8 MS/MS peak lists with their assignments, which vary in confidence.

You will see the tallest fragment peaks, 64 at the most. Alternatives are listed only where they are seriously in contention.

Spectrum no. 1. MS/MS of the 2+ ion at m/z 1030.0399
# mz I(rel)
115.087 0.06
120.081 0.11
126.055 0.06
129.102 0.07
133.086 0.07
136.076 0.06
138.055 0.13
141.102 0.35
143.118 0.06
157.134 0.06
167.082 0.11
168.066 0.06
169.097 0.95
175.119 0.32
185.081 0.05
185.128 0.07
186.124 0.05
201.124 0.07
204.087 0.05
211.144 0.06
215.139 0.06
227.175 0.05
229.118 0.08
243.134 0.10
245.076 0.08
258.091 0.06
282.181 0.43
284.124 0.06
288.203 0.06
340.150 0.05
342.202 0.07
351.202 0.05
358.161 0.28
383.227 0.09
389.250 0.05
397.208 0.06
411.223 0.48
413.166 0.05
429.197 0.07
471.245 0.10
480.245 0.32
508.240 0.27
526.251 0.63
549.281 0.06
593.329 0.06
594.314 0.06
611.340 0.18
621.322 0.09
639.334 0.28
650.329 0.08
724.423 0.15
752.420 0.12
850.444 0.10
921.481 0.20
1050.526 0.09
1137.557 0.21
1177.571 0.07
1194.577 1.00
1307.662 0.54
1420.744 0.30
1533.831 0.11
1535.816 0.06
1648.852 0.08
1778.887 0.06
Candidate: PALEDLLLGSEASLTC[Carbamidomethyl]TLR [99%]
Labelled peaks:
175.119 → y1 +R
288.203 → y2 +L
389.250 → y3 +T
549.281 → y4 +C[Carbamidomethyl]
650.329 → y5 +T
850.444 → y7 +SL
921.481 → y8 +A
1050.526 → y9 +E
1137.557 → y10 +S
1194.577 → y11 +G
1307.662 → y12 +L
1420.744 → y13 +L
1533.831 → y14 +L
1648.852 → y15 +D
169.097 → b2 +PA
282.181 → b3 +L
411.223 → b4 +E
526.251 → b5 +D
639.334 → b6 +L
752.420 → b7 +L
508.240 → b5-H2O
621.322 → b6-H2O
141.102 → a2
383.227 → a4
611.340 → a6
724.423 → a7
157.134 → int(AL-CO)
185.128 → int(AL)
201.124 → int(SL)
215.139 → int(LT)
227.175 → int(LL)
229.118 → int(DL)
243.134 → int(LE)
245.076 → int(ED)
340.150 → int(LED-H2O)
342.202 → int(DLL)
358.161 → int(LED)
429.197 → int(ALED)
471.245 → int(LEDL)

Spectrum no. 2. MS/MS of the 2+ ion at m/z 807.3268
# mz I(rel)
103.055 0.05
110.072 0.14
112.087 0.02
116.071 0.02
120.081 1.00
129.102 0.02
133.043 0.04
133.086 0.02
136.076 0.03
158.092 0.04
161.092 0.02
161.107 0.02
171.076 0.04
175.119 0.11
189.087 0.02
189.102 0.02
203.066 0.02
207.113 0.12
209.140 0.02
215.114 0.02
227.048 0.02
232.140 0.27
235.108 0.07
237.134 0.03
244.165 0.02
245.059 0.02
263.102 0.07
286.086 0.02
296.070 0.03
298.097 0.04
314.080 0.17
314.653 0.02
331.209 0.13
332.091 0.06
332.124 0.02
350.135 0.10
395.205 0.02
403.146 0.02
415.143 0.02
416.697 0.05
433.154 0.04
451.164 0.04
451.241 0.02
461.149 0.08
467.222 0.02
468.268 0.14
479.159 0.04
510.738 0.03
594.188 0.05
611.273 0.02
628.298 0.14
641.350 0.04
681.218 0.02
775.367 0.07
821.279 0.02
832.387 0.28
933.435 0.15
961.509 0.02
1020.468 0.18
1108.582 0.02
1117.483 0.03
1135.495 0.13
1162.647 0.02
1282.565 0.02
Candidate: C[Pyro-carbamidomethyl]TSFDSTGFC[Carbamidomethyl]HVGR [75%]; alternatively anything else [25%]
Labelled peaks:
175.119 → y1 +R
232.140 → y2 +G
331.209 → y3 +V
468.268 → y4 +H
628.298 → y5 +C[Carbamidomethyl]
775.367 → y6 +F
832.387 → y7 +G
416.697 → y7++
933.435 → y8 +T
467.222 → y8++
1020.468 → y9 +S
510.738 → y9++
1135.495 → y10 +D
1282.565 → y11 +F
245.059 → b2 +C[Pyro-carbamidomethyl]T
332.091 → b3 +S
479.159 → b4 +F
594.188 → b5 +D
681.218 → b6 +S
158.092 → y1-NH3
215.114 → y2-NH3
451.241 → y4-NH3
611.273 → y5-NH3
1117.483 → y10-H2O
227.048 → b2-H2O
314.080 → b3-H2O
461.149 → b4-H2O
821.279 → b8-H2O
451.164 → a4
161.092 → int(TS-CO)
171.076 → int(TS-H2O)
189.087 → int(TS)
203.066 → int(DS)
207.113 → int(SF-CO)
209.140 → int(HV-CO)
235.108 → int(SF)
237.134 → int(HV)
263.102 → int(FD)
298.097 → int(C[Carbamidomethyl]H)
332.124 → int(SFD-H2O)
350.135 → int(SFD)
110.072 → Imm-H
112.087 → Imm-R-NH3
120.081 → Imm-F
133.043 → Imm-C(cam)

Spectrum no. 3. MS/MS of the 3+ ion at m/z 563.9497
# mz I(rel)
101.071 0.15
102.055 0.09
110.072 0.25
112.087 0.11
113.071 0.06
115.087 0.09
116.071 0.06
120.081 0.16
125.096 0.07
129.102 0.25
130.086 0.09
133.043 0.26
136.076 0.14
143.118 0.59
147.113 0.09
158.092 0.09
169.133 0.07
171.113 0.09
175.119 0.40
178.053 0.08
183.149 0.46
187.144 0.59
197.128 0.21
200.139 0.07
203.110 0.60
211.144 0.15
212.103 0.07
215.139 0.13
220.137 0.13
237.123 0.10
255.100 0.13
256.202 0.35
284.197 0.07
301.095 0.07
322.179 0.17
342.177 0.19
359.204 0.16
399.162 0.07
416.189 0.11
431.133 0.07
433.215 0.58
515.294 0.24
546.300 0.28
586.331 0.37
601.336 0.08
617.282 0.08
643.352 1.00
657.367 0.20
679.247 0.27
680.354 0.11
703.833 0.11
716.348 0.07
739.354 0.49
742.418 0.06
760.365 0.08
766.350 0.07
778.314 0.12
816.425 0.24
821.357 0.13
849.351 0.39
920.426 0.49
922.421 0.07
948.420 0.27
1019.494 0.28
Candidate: GIC[Carbamidomethyl]PNDVAVVPISGNR, carrying a sodium ion in place of a proton (+21.982 Da) at an undetermined site [90%]
Labelled peaks:
175.119 → y1 +R
433.215 → y4 +SGN
546.300 → y5 +I
643.352 → y6 +P
322.179 → y6++
742.418 → y7 +V
680.354 → y13++
760.365 → y14++ +C[Carbamidomethyl]
171.113 → b2 +GI
679.247 → b6
778.314 → b7 +V
849.351 → b8 +A
948.420 → b9 +V
158.092 → y1-NH3
416.189 → y4-NH3
143.118 → a2
821.357 → a8
920.426 → a9
112.087 → Imm-R-NH3
133.043 → Imm-C(cam)

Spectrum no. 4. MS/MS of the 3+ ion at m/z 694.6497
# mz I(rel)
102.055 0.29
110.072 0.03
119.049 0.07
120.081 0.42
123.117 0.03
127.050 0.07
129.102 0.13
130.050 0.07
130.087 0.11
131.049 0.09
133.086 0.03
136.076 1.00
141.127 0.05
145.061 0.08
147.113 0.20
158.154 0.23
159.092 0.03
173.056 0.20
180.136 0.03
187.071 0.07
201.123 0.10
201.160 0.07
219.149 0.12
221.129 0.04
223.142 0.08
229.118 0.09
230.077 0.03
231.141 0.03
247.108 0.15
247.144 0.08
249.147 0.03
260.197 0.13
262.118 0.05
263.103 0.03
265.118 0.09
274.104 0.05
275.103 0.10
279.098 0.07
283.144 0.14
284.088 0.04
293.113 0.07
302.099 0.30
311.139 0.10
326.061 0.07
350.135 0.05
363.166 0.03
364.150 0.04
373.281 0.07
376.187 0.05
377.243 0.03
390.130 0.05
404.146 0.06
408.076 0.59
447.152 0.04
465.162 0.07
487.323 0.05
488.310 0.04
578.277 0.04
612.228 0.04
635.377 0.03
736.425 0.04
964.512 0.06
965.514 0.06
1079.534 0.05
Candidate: DGEYFVEYDGGNTFN[Deamidated]ILK [90%]
Labelled peaks:
147.113 → y1 +K
260.197 → y2 +L
373.281 → y3 +I
488.310 → y4 +N[Deamidated]
635.377 → y5 +F
736.425 → y6 +T
964.512 → y9 +GGN
1079.534 → y10 +D
173.056 → b2 +DG
302.099 → b3 +E
465.162 → b4 +Y
612.228 → b5 +F
129.102 → y1-H2O
130.087 → y1-NH3
284.088 → b3-H2O
447.152 → b4-H2O
145.061 → a2
274.104 → a3
187.071 → int(GE)
201.123 → int(VE-CO)
219.149 → int(FV-CO)
229.118 → int(VE)
230.077 → int(DGG)
247.144 → int(FV)
263.103 → int(FN[Deamidated])
265.118 → int(EY-CO)
275.103 → int(EY-H2O)
279.098 → int(YD)
283.144 → int(YF-CO)
293.113 → int(EY)
311.139 → int(YF)
350.135 → int(GEY)
363.166 → int(NTF)
364.150 → int(TFN[Deamidated])
376.187 → int(FVE)
102.055 → Imm-E
120.081 → Imm-F
136.076 → Imm-Y
965.514 → y9 M+1

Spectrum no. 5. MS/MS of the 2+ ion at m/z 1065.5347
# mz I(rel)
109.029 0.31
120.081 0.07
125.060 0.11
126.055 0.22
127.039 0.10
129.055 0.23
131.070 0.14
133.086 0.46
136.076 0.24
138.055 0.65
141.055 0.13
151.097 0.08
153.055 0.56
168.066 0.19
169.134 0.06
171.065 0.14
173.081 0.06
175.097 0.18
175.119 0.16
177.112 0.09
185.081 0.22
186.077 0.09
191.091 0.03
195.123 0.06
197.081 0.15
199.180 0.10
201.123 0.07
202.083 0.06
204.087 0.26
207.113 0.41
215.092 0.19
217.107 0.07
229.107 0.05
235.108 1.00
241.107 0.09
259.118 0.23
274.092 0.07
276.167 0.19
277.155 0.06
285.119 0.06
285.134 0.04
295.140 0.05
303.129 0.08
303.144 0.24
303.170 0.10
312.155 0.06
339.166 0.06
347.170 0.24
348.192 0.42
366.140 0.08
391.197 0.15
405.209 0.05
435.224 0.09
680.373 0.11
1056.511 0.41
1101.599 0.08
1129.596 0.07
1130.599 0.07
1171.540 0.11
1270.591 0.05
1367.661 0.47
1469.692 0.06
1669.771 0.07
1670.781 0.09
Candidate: AYLISNTPVDGGFNYIQ[Deamidated]TR [60%]; alternatively AYLISNTPVDGGFN[Deamidated]YIQTR [40%]
Localization is not certain.
Labelled peaks, taking the likeliest candidate:
175.119 → y1 +R
276.167 → y2 +T
405.209 → y3 +Q[Deamidated]
1056.511 → y9
1171.540 → y10 +D
1367.661 → y12 +PV
1669.771 → y15 +SNT
235.108 → b2 +AY
348.192 → b3 +L
207.113 → a2
285.119 → int(SNT-H2O)
303.129 → int(SNT)
312.155 → int(PVD)
391.197 → int(NYI)
120.081 → Imm-F
136.076 → Imm-Y
1670.781 → y15 M+1

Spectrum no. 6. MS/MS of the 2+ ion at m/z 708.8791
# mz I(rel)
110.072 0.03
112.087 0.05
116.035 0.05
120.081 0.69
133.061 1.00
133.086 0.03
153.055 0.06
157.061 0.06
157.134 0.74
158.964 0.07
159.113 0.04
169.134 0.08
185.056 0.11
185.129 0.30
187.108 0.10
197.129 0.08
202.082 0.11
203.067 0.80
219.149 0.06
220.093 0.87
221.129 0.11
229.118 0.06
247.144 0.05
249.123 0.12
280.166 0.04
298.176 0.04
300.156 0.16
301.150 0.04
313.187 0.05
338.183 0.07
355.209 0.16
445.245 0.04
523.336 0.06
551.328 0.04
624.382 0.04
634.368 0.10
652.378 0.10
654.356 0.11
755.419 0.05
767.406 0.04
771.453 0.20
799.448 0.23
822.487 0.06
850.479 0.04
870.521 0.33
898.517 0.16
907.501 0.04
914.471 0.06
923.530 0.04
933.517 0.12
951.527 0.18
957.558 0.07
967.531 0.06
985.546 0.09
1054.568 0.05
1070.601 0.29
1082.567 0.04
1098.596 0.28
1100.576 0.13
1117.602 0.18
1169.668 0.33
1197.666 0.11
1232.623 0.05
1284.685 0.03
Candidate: ALDPTRPVTFVSN [99%]
Labelled peaks:
133.061 → y1 +N
220.093 → y2 +S
1117.602 → y10
1232.623 → y11 +D
185.129 → b2 +AL
300.156 → b3 +D
654.356 → b6 +PTR
850.479 → b8 +PV
951.527 → b9 +T
1098.596 → b10 +F
1197.666 → b11 +V
1284.685 → b12 +S
116.035 → y1-NH3
202.082 → y2-H2O
203.067 → y2-NH3
301.150 → y3-H2O
1100.576 → y10-NH3
933.517 → b9-H2O
157.134 → a2
822.487 → a8
923.530 → a9
1070.601 → a10
1169.668 → a11
159.113 → int(VS-CO)
169.134 → int(PV-CO)
187.108 → int(VS)
197.129 → int(PV)
219.149 → int(FV-CO)
221.129 → int(TF-CO)
229.118 → int(LD)
247.144 → int(FV)
249.123 → int(TF)
280.166 → int(PVT-H2O)
298.176 → int(PVT)
355.209 → int(PTR)
445.245 → int(PVTF)
551.328 → int(PTRPV)
652.378 → int(PTRPVT)
112.087 → Imm-R-NH3
120.081 → Imm-F

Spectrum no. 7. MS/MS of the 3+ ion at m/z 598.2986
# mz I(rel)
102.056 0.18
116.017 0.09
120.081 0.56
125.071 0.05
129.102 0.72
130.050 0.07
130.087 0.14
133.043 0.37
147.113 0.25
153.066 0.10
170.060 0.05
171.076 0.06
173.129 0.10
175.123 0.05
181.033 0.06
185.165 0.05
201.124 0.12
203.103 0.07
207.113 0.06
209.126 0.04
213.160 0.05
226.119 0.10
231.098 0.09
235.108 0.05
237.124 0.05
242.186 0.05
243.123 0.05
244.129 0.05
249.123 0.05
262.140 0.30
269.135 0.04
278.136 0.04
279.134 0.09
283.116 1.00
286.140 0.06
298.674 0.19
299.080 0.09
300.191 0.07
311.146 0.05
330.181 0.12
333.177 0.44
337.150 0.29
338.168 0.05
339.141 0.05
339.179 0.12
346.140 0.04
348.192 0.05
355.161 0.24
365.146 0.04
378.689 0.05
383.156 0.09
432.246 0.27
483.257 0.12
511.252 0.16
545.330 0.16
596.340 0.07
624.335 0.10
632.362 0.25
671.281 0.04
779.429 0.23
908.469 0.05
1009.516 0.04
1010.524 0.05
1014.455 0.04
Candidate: IKEN[Ammonia-loss]GVC[Carbamidomethyl]TEFSLVADK [70%]; alternatively anything else [30%]
Labelled peaks:
147.113 → y1 +K
262.140 → y2 +D
333.177 → y3 +A
432.246 → y4 +V
545.330 → y5 +L
632.362 → y6 +S
779.429 → y7 +F
908.469 → y8 +E
1009.516 → y9 +T
242.186 → b2 +IK
624.335 → b6
1014.455 → b9 +C[Carbamidomethyl]TE
129.102 → y1-H2O
130.087 → y1-NH3
244.129 → y2-H2O
596.340 → a6
286.140 → int(VAD)
300.191 → int(SLV)
330.181 → int(FSL-H2O)
337.150 → int(KEN[Ammonia-loss]-H2O)
348.192 → int(FSL)
355.161 → int(KEN[Ammonia-loss])
383.156 → int(EN[Ammonia-loss]GV)
102.056 → Imm-E
120.081 → Imm-F
133.043 → Imm-C(cam)
1010.524 → y9 M+1

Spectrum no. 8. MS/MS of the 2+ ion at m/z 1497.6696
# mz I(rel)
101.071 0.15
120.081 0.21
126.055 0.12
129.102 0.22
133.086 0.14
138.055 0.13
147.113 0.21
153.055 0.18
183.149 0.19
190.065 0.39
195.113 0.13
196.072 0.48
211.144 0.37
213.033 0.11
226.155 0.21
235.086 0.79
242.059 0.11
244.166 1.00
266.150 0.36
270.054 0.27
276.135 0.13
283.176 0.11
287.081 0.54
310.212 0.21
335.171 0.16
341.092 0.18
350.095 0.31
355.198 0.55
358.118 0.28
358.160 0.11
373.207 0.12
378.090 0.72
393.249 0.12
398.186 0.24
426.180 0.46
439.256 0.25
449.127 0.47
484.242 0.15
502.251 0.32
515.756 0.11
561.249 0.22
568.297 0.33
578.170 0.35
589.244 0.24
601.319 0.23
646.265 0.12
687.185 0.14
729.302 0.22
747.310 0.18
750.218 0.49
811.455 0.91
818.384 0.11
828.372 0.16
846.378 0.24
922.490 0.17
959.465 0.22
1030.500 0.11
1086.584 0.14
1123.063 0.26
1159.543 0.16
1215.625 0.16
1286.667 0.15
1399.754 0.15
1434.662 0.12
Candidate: [Carbamidomethyl]-C[Carbamidomethyl]C[Carbamidomethyl]AEGDPPAC[Carbamidomethyl]YGTVLAEFQPLVEEPK [90%]
Labelled peaks:
147.113 → y1 +K
244.166 → y2 +P
373.207 → y3 +E
502.251 → y4 +E
601.319 → y5 +V
811.455 → y7 +PL
1086.584 → y9 +FQ
1215.625 → y10 +E
1286.667 → y11 +A
1399.754 → y12 +L
1123.063 → y20++
378.090 → b2 +[Carbamidomethyl]-C[Carbamidomethyl]C[Carbamidomethyl]
449.127 → b3 +A
578.170 → b4 +E
750.218 → b6 +GD
129.102 → y1-H2O
226.155 → y2-H2O
355.198 → y3-H2O
484.242 → y4-H2O
922.490 → y8-NH3
190.065 → a1
350.095 → a2
183.149 → int(PL-CO)
195.113 → int(PP)
211.144 → int(PL)
266.150 → int(PPA)
276.135 → int(FQ)
310.212 → int(PLV)
358.160 → int(VEE)
426.180 → int(PPAC[Carbamidomethyl])
439.256 → int(PLVE)
568.297 → int(PLVEE)
589.244 → int(PPAC[Carbamidomethyl]Y)
646.265 → int(PPAC[Carbamidomethyl]YG)
101.071 → Imm-Q
120.081 → Imm-F

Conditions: Organism: Rattus norvegicus. The study defines the protein composition of scent marks deposited by female rats and compares it with voided urine and clitoral gland extracts to identify the tissue origin of scent proteins. Samples come from Brown Norway and Wistar Han laboratory females and from wild-caught females, and were analysed by label-free quantitative proteomics. Digestion of the proteins employed trypsin.